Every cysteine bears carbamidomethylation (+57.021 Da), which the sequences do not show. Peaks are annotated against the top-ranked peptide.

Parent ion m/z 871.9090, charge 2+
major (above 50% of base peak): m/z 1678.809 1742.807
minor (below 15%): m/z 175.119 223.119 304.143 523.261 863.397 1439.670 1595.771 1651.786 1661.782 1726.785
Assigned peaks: 175.119 y1+, 304.143 b2+, 523.261 y4+, 863.397 precursor-NH3++, 1439.670 y12+, 1595.771 y13+, 1742.807 precursor+
Proposed peptide: M(+15.99)RPIFCGNVEYNAR
Confidence: high, 90%
Elemental formula: C74H115N23O22S2; Cleavages seen: 4 of 13; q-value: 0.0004; Residues whose order the peaks leave open: P3-E10, Y11-A13

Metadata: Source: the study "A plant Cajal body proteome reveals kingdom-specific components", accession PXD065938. Sample from Nicotiana benthamiana. Experimental condition: material: leaf nuclear fractions and isolated Cajal bodies; extract: fluorescence-activated sorted nuclei and particles, crosslink reversed; method: label-free, Orbitrap Exploris 480, top20 HCD; pooled peak list. Cleaved with trypsin. The peak lists were processed by MaxQuant, which moves fragments of known charge to their 1+ m/z.